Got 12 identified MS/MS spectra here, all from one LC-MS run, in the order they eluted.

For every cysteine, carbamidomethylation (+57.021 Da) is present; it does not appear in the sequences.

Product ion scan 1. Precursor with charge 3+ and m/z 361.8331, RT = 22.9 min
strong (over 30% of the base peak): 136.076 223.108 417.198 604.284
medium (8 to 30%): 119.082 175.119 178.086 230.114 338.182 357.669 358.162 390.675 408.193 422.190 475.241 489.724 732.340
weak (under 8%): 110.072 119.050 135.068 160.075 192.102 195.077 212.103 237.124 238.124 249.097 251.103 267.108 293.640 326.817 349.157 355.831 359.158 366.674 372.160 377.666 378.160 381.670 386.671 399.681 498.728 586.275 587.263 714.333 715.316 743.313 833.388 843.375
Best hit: SYTQEHYR (confidence 99%)
PTMs: none
Chemical formula: C47H66N14O16
Share of listed intensity explained: 80%
Peaks accounted for:
ion	m/z
imm(H)	110.072
imm(Y)	136.076
y1	175.119
internal-TQ-H2O	212.103
a2	223.108
internal-TQ	230.114
y3++	238.124
internal-EH-H2O	249.097
b2	251.103
internal-EH	267.108
y4-H2O++	293.640
y2	338.182
precursor-H2O+++	355.831
y5-H2O++	357.669
y5-NH3++	358.162
internal-TQE	359.158
y5++	366.674
y6-H2O++	408.193
y6++	417.198
y3	475.241
y7-H2O++	489.724
y7++	498.728
y4-H2O	586.275
y4-NH3	587.263
y4	604.284
y5-H2O	714.333
y5-NH3	715.316
y5	732.340
y6	833.388

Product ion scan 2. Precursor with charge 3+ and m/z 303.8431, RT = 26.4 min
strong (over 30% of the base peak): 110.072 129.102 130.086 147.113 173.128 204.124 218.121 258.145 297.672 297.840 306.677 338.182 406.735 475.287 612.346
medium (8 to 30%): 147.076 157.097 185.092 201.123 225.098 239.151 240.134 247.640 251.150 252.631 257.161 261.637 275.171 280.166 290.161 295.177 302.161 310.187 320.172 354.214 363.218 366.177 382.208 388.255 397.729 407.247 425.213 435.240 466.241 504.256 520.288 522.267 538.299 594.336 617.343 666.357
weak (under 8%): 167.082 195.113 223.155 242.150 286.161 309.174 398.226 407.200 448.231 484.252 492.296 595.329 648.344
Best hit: PSLHSLQK (confidence 99%)
PTMs: none
Chemical formula: C40H68N12O12
Share of listed intensity explained: 78%
Peaks accounted for:
ion	m/z
imm(H)	110.072
y1-H2O	129.102
y1-NH3	130.086
y1	147.113
a2	157.097
b2-H2O	167.082
internal-SL-CO	173.128
b2	185.092
internal-SL	201.123
b4++	218.121
internal-LH-CO	223.155
internal-HS	225.098
internal-LQ	242.150
internal-LH	251.150
b5-H2O++	252.631
y2-H2O	257.161
y2-NH3	258.145
b5++	261.637
y2	275.171
b3-H2O	280.166
y5-H2O++	297.672
precursor-H2O+++	297.840
y5++	306.677
b6-H2O++	309.174
internal-SLH-H2O	320.172
internal-SLH	338.182
y6-H2O++	354.214
y6++	363.218
b7++	382.208
y3	388.255
y7-H2O++	397.729
y7-NH3++	398.226
y7++	406.735
internal-SLHS	425.213
internal-HSLQ	466.241
y4	475.287
b5-H2O	504.256
b5	522.267
y5-H2O	594.336
y5	612.346
b6-H2O	617.343

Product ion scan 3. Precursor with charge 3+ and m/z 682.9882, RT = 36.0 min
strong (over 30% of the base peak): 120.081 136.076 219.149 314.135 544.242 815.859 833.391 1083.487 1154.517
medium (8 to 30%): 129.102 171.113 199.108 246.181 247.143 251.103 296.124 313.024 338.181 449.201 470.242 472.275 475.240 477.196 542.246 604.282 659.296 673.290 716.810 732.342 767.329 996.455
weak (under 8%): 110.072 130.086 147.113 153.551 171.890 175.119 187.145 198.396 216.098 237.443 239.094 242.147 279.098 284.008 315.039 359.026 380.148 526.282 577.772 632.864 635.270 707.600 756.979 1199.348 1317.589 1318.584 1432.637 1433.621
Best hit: (ac)-KFVPTDYASYTQEHYR (confidence 98%)
PTMs: acetylation on the N-terminus
Chemical formula: C94H131N23O29
Share of listed intensity explained: 83%
Peaks accounted for:
ion	m/z
imm(H)	110.072
imm(F)	120.081
imm(Y)	136.076
b1	171.113
y1	175.119
internal-PT	199.108
internal-FV-CO	219.149
internal-FV	247.143
internal-SY	251.103
internal-DY	279.098
internal-PTD-H2O	296.124
internal-PTD	314.135
y2	338.181
internal-TDY	380.148
y3	475.240
internal-PTDY	477.196
y8++	542.246
y13+++	544.242
y9++	577.772
y4	604.282
internal-PTDYAS	635.270
y10++	659.296
y11++	716.810
y5	732.342
y12++	767.329
y13++	815.859
y6	833.391
y7	996.455
y8	1083.487
y9	1154.517
y10	1317.589
y10 M+1	1318.584

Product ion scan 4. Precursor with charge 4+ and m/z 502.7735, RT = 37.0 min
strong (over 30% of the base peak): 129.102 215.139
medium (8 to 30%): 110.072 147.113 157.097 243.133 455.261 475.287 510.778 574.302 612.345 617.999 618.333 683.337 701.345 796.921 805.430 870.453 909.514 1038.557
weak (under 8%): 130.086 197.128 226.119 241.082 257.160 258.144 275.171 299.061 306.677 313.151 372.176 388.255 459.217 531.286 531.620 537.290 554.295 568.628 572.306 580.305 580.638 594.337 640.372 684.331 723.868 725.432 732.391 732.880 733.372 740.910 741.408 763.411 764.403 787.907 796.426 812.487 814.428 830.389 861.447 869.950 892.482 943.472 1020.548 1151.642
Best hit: GVLEESNKIEPSLHSLQK (confidence 99%)
PTMs: none
Chemical formula: C87H146N24O30
Share of listed intensity explained: 78%
Peaks accounted for:
ion	m/z
imm(H)	110.072
a2	129.102
y1-NH3	130.086
y1	147.113
b2	157.097
internal-LE-CO	215.139
internal-LE	243.133
y2-H2O	257.160
y2-NH3	258.144
y2	275.171
y5++	306.677
internal-LEE	372.176
y3	388.255
y8++	455.261
internal-ESNK	459.217
y4	475.287
y9-H2O++	510.778
y14+++	537.290
y15+++	580.305
y15+++ M+1	580.638
y5-H2O	594.337
y5	612.345
y16+++	617.999
y16+++ M+1	618.333
y11++	640.372
y6	725.432
y13-NH3++	732.391
y13++	740.910
y13++ M+1	741.408
y14-H2O++	796.426
y14-NH3++	796.921
y14++	805.430
y15++	869.950
y15++ M+1	870.453
y8-NH3	892.482
y8	909.514
y9-H2O	1020.548
y9	1038.557
y10	1151.642

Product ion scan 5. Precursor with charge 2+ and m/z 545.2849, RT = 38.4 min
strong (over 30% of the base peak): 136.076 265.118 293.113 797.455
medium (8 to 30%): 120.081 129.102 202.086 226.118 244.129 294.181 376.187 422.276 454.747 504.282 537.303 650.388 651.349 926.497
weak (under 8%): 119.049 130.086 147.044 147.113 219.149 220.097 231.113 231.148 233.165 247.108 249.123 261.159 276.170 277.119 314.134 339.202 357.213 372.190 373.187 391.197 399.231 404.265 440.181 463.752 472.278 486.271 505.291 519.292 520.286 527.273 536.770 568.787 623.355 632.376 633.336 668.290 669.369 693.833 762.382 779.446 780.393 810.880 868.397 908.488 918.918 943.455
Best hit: YEFLDKFK (confidence 99%)
PTMs: none
Chemical formula: C54H76N10O14
Share of listed intensity explained: 85%
Peaks accounted for:
ion	m/z
imm(F)	120.081
y1-H2O	129.102
y1-NH3	130.086
imm(Y)	136.076
y1	147.113
internal-FL-CO	233.165
internal-DK	244.129
internal-EF-CO	249.123
internal-FL	261.159
a2	265.118
y2-H2O	276.170
internal-EF	277.119
b2	293.113
y2	294.181
internal-LDK	357.213
internal-FLD	376.187
internal-DKF	391.197
y6++	399.231
y3-H2O	404.265
y3	422.276
b3	440.181
y7-H2O++	454.747
y7++	463.752
internal-FLDK	504.282
y4-H2O	519.292
precursor-NH3++	536.770
y4	537.303
y5-H2O	632.376
y5	650.388
b5	668.290
y6-H2O	779.446
y6	797.455
y7-H2O	908.488
y7	926.497
b7	943.455

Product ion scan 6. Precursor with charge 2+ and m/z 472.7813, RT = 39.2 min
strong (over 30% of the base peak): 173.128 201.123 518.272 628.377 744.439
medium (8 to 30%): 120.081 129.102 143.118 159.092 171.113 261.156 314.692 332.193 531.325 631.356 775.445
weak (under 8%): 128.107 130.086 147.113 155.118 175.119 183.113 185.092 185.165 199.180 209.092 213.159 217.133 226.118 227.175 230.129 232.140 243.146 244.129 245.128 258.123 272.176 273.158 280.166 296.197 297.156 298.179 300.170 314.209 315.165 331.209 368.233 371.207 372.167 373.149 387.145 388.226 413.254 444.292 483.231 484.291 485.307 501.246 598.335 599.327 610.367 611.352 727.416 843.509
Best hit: TVLLWANK (confidence 99%)
PTMs: none
Chemical formula: C45H73N11O11
Share of listed intensity explained: 65%
Peaks accounted for:
ion	m/z
y1-H2O	129.102
y1-NH3	130.086
y1	147.113
imm(W)	159.092
a2	173.128
b2-H2O	183.113
internal-VL-CO	185.165
internal-LL-CO	199.180
b2	201.123
internal-VL	213.159
internal-LL	227.175
internal-WA-CO	230.129
y2-H2O	243.146
y2-NH3	244.129
internal-WA	258.123
y2	261.156
internal-LW-CO	272.176
b3-H2O	296.197
internal-LW	300.170
b3	314.209
y3-NH3	315.165
y3	332.193
internal-LWA	371.207
internal-WAN	372.167
internal-LLW	413.254
internal-LLWA	484.291
y4-NH3	501.246
y4	518.272
y5	631.356
y6-NH3	727.416
y6	744.439
y7	843.509

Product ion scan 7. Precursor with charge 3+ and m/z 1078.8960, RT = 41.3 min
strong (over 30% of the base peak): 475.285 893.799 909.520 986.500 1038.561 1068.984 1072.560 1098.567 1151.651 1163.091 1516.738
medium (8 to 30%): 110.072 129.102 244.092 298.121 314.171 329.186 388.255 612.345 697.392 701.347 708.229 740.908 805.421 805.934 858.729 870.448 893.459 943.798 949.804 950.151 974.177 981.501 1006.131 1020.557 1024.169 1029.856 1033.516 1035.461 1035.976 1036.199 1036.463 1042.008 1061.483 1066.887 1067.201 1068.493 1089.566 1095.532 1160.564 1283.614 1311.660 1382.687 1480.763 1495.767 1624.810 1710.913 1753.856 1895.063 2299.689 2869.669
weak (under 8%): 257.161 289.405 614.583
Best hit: EKKGAPQKDSTGGVLEESNKIEPSLHSLQK (confidence 90%)
PTMs: none
Chemical formula: C138H232N40O49
Share of listed intensity explained: 29%
Peaks accounted for:
ion	m/z
imm(H)	110.072
y1-H2O	129.102
y2-H2O	257.161
y3	388.255
y4	475.285
y5	612.345
y12++	697.392
y13++	740.908
y14++	805.421
y8	909.520
y9-H2O	1020.557
b20-H2O++	1033.516
y9	1038.561
y10	1151.651
b28++	1480.763

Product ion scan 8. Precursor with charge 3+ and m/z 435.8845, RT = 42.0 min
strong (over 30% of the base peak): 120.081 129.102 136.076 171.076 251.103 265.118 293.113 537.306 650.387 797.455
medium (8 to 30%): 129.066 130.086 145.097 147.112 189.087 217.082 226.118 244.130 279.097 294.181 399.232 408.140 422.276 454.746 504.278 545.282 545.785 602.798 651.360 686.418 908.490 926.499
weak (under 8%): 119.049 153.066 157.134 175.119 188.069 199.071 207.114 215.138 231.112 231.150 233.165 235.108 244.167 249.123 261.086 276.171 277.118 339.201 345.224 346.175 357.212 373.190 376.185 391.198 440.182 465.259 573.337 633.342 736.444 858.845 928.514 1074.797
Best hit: TDYEFLDKFK (confidence 99%)
PTMs: none
Chemical formula: C62H88N12O19
Share of listed intensity explained: 81%
Peaks accounted for:
ion	m/z
imm(F)	120.081
y1-H2O	129.102
y1-NH3	130.086
imm(Y)	136.076
y1	147.112
a2	189.087
b2-H2O	199.071
b2	217.082
internal-DK	244.130
internal-EF-CO	249.123
internal-DY-CO	251.103
internal-YE-CO	265.118
y2-H2O	276.171
internal-EF	277.118
internal-DY	279.097
internal-YE	293.113
y2	294.181
internal-LDK	357.212
internal-FLD	376.185
internal-DKF	391.198
y6++	399.232
internal-DYE	408.140
y3	422.276
internal-YEF	440.182
y7-H2O++	454.746
internal-FLDK	504.278
y4	537.306
y8++	545.282
y8++ M+1	545.785
y9++	602.798
y5	650.387
y6	797.455
y7-H2O	908.490
y7	926.499

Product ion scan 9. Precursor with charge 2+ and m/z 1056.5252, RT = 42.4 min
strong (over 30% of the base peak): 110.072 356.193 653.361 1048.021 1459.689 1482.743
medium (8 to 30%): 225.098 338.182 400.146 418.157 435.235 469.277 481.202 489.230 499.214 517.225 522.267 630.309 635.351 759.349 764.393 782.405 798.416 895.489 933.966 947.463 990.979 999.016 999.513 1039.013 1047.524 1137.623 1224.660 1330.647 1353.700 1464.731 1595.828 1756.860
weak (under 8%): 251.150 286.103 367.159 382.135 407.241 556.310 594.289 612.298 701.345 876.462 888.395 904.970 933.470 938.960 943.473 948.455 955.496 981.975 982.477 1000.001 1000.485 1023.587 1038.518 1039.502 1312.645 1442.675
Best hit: DSTGGVLEESNKIEPSLHSL (confidence 99%)
PTMs: none
Chemical formula: C89H146N24O35
Share of listed intensity explained: 89%
Peaks accounted for:
ion	m/z
imm(H)	110.072
internal-HS	225.098
internal-LH	251.150
b3-H2O	286.103
y3-H2O	338.182
y3	356.193
b5-H2O	400.146
b5	418.157
internal-PSLH	435.235
y4	469.277
a6	489.230
b6-H2O	499.214
b6	517.225
internal-PSLHS	522.267
y5	556.310
b7-H2O	612.298
b7	630.309
y6-H2O	635.351
y6	653.361
b8	759.349
y7-H2O	764.393
y7	782.405
y14++	798.416
y16++	876.462
b9	888.395
y8	895.489
y17++	904.970
b18++	947.463
y18++	955.496
b19-H2O++	981.975
b19-H2O++ M+1	982.477
b19++	990.979
y19++	999.016
y19++ M+1	999.513
y9	1023.587
precursor-H2O++	1047.524
precursor-NH3++	1048.021
y10	1137.623
y11	1224.660
b13-H2O	1312.645
b13	1330.647
y12	1353.700
b14-NH3	1442.675
b14	1459.689
y13-H2O	1464.731
y13	1482.743
y14	1595.828
b17	1756.860

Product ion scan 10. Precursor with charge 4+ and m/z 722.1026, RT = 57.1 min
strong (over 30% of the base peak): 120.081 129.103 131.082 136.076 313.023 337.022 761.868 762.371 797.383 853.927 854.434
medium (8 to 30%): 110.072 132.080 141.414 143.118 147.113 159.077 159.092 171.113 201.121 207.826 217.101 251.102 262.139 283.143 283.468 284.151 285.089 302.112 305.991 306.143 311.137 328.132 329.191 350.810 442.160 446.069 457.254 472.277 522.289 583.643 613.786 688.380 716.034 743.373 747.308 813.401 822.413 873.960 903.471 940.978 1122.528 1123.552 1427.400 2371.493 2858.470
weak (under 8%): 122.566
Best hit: (ac)-KSAFYYDYVLASDVVYHHYFLDK (confidence 90%)
PTMs: acetylation on the N-terminus
Chemical formula: C140H189N29O38
Share of listed intensity explained: 52%
Peaks accounted for:
ion	m/z
imm(H)	110.072
imm(F)	120.081
y2-H2O++	122.566
y1-H2O	129.103
imm(Y)	136.076
a1	143.118
y1	147.113
b1	171.113
y2	262.139
internal-SAF	306.143
internal-YYD	442.160
y4	522.289
y12++	761.868
y12++ M+1	762.371
y13++	797.383
y6	822.413
y14++	853.927
y14++ M+1	854.434
y15++	903.471
y8	1122.528

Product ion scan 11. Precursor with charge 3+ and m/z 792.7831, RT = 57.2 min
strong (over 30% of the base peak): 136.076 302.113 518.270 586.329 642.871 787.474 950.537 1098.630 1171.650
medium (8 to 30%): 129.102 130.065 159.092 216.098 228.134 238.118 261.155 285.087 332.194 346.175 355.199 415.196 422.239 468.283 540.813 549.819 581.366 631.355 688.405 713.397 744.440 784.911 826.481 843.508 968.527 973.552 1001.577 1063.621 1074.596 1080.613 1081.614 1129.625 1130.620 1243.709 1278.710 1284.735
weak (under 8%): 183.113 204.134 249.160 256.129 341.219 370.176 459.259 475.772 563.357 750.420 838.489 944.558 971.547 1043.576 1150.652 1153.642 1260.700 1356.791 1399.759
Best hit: KLLTTMVYLSQPGTVLLWANK (confidence 99%)
PTMs: none
Chemical formula: C111H182N26O29S
Share of listed intensity explained: 51%
Peaks accounted for:
ion	m/z
y1-H2O	129.102
imm(Y)	136.076
imm(W)	159.092
internal-SQ	216.098
internal-PGT-H2O	238.118
internal-PGT	256.129
y2	261.155
y3	332.194
internal-PGTV	355.199
internal-PGTVL	468.283
b8++	475.772
y4	518.270
y10-H2O++	540.813
y10++	549.819
internal-PGTVLL	581.366
y5	631.355
b6	688.405
y6	744.440
b7	787.474
y7-NH3	826.481
y7	843.508
y8	944.558
b8	950.537
y9	1001.577
b9	1063.621
y10-H2O	1080.613
y10-H2O M+1	1081.614
y10	1098.630
b10	1150.652
b11-H2O	1260.700
b11	1278.710

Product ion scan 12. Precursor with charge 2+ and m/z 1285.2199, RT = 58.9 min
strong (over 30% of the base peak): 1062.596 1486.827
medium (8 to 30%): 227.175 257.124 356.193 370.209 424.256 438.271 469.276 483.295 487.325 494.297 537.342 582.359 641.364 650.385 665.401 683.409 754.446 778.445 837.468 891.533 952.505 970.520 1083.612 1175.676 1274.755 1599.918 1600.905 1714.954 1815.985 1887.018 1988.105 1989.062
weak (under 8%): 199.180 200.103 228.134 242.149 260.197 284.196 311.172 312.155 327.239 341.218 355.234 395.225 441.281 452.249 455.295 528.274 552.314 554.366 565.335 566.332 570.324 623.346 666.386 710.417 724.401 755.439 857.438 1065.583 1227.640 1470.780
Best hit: ILGAQVTATDLPDVLGNLQYNLLK (confidence 99%)
PTMs: none
Chemical formula: C116H193N29O36
Share of listed intensity explained: 73%
Peaks accounted for:
ion	m/z
a2	199.180
internal-AQ	200.103
b2	227.175
internal-QV	228.134
internal-LQ	242.149
internal-GAQ	257.124
y2	260.197
b3	284.196
internal-PDV	312.155
a4	327.239
internal-NLL	341.218
b4	355.234
internal-NLQ	356.193
internal-LGAQ	370.209
a5	455.295
b5	483.295
y4	487.325
a6	554.366
b6-NH3	565.335
b6	582.359
y5	650.385
b7-H2O	665.401
b7-NH3	666.386
b7	683.409
b8	754.446
y6	778.445
y7	891.533
b10-H2O	952.505
b10	970.520
y9	1062.596
b11-H2O	1065.583
b11	1083.612
y10	1175.676
y11	1274.755
y13	1486.827
y14	1599.918
y15	1714.954
y16	1815.985
y17	1887.018

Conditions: Taxon: Homo sapiens. Tandem mass spectra were obtained by HCD.